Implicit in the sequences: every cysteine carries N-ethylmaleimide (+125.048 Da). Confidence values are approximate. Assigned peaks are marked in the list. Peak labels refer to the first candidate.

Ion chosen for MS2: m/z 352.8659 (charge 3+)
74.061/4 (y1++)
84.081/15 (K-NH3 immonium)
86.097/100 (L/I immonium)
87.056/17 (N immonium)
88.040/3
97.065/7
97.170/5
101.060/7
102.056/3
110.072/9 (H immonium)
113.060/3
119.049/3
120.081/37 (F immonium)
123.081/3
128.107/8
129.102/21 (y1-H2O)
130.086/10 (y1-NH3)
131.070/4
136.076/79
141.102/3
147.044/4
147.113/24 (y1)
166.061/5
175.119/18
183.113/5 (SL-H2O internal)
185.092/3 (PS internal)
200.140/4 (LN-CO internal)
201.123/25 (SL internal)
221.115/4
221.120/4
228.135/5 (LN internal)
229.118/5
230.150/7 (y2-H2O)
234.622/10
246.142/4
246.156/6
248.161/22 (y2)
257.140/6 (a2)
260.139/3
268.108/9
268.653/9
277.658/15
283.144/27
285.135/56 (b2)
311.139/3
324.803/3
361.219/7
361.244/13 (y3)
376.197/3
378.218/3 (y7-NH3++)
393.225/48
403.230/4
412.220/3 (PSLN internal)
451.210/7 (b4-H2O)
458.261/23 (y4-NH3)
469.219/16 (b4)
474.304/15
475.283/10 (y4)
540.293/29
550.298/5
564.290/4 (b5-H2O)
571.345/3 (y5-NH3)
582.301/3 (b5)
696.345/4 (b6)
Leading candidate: FHPSLNLTK
Match confidence: very high, 99%
Elemental formula: C49H77N13O13
Theoretical neutral mass: 1055.5764 Da
Precursor mass error: -0.5 ppm
Explained intensity: 55%
Bonds covered: 6 of 8
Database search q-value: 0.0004
Species: Drosophila melanogaster
Observed mass: 1055.576 Da
Stretches of unproven order: F1-H2, P3-S4

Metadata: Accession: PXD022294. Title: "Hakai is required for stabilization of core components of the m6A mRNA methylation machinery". organism=Drosophila melanogaster. Sample conditions: strain: S2R+; material: cells; genotype: control knockdown (lacZ dsRNA). Enzyme: trypsin. MS2 spectra: HCD, acquired on Q Exactive Plus.